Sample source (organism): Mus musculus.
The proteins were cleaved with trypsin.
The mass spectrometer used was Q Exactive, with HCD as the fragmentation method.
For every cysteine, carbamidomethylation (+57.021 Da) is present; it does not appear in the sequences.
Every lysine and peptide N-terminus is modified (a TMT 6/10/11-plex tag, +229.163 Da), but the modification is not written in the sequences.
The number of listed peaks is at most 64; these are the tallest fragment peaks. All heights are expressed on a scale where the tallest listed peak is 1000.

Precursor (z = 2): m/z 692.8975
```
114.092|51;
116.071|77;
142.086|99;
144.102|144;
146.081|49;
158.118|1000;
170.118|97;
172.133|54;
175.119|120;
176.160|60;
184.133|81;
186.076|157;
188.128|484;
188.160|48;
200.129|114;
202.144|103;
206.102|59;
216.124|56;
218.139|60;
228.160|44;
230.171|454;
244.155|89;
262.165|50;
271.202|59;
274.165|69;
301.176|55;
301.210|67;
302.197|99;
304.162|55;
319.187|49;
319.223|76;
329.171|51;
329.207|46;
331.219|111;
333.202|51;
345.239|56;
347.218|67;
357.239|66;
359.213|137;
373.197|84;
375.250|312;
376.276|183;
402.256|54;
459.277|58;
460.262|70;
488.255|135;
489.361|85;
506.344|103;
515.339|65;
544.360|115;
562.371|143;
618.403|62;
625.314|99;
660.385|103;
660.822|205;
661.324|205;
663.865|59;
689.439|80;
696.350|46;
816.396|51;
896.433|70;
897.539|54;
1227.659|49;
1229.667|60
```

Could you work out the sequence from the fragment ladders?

Neutral precursor mass: 1383.780 Da, from m/z 692.8975 at charge 2+.

Take water plus a proton (19.018) as the start and read the y series from the C-terminus:
y1 376.276: +357.258 = K(+229.16)
y2 489.361: +113.085 = L/I
y3 618.403: +129.042 = E
y4 689.439: +71.036 = A
y6 897.539: +208.100 = a gap that may be A + H (this step gives no order)
The gap from the last y ion to the whole peptide (MH+) is 487.25, which corresponds to a mass that would fit E + E, after taking off the terminal +229.16

Reading from the N-terminal end, the b series starts at a proton (1.007):
b1 359.213: +358.206 = E with the terminal +229.16
b2 488.255: +129.042 = E
b3 625.314: +137.059 = H
b4 696.350: +71.036 = A
b6 896.433: +200.083 = a gap that may be A + E (this step gives no order)
Delta mass, final b ion to full peptide (MH+ minus water): 470.34 = a gap that may be K(+229.16) + L/I (this step gives no order)

The matched peptide reads EEHAAELK and has a calculated mass of 1383.776 Da. These steps cannot tell L from I.

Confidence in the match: confident
Peak labels: 230.17 -> whole tag, 376.28 -> y_1, 359.21 -> b_1, 488.26 -> b_2, 331.22 -> a_1, 625.31 -> b_3, 489.36 -> y_2, 689.44 -> y_4, 896.43 -> b_6, 460.26 -> a_2, 618.40 -> y_3, 897.54 -> y_6, 696.35 -> b_4